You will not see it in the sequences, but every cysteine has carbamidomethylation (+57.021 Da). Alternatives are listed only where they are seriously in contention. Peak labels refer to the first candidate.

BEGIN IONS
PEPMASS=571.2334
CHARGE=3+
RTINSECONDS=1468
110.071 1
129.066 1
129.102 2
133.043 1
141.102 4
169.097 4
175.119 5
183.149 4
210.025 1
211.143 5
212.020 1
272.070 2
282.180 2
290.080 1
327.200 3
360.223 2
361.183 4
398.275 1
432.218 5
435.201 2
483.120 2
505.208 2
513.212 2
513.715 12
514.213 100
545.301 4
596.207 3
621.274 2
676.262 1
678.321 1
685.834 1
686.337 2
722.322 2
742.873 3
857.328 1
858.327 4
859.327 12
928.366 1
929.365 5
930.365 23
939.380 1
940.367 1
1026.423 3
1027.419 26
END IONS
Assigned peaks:
y3: 435.201
y4: 621.274
y5: 722.322
y7: 939.380
b2: 290.080
b6: 676.262
y1-H2O: 129.102
b2-H2O: 272.070
immonium C(cam): 133.043
First choice: ECIESGPGCTWCQK
ID confidence: fairly high
Modifications: only the fixed ones | Elemental formula: C69H106N20O25S3 | Share of listed intensity explained: 5% | Bonds covered: 6 of 13 | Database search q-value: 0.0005 | From protein: Integrin beta-2 (ITGB2, P05107) | Protein's organism: Homo sapiens | Stretches of unproven order: E1-C2, I3-G6, G8-C9, C12-K14

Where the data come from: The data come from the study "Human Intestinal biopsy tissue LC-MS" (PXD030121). Sample source (organism): Homo sapiens. Experimental condition: material: colon biopsy tissue; clinical group: severe ulcerative colitis; treatment: none (no infliximab history). Digestion of the proteins employed trypsin. Instrument: Orbitrap Exploris 480 (fragmentation by HCD).